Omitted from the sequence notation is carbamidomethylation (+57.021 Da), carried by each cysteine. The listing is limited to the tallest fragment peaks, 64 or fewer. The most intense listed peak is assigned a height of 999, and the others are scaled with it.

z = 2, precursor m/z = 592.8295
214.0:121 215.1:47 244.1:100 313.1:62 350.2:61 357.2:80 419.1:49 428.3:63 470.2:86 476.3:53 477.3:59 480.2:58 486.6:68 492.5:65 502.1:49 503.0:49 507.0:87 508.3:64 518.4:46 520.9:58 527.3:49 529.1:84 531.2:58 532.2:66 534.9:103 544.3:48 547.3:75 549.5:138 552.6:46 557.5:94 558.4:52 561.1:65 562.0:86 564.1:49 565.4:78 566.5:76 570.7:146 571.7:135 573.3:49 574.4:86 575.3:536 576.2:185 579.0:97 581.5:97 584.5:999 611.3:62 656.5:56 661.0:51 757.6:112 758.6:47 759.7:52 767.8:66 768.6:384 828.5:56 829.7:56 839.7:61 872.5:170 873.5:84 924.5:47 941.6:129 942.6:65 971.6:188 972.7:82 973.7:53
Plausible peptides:
1. VNVDTDAIIPK: confident, 99%
Modifications: none
Elemental formula: C52H89N13O18
Mass error: -0.3 ppm
Order taken from the database: V1-N2, D6-A7, P10-K11
Assigned peaks:
m/z 214.0: b2
m/z 244.1: y2
m/z 313.1: b3
m/z 357.2: y3
m/z 428.3: b4
m/z 470.2: y4
m/z 529.1: b5
m/z 656.5: y6
m/z 757.6: y7
m/z 758.6: y7 13C
m/z 828.5: b8
m/z 872.5: y8
m/z 873.5: y8 13C
m/z 924.5: b9-NH3
m/z 941.6: b9
m/z 942.6: b9 13C
m/z 971.6: y9
m/z 972.7: y9 13C

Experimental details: The sample: organism: uncultivated soil bacteria; material: soil (bacterial protein); setting: grassland soil, untreated control area, 5-10 cm depth. Cleavage enzyme: trypsin. The peptides were measured on LTQ Orbitrap. Fragment masses are of low resolution, good to about 0.5 m/z.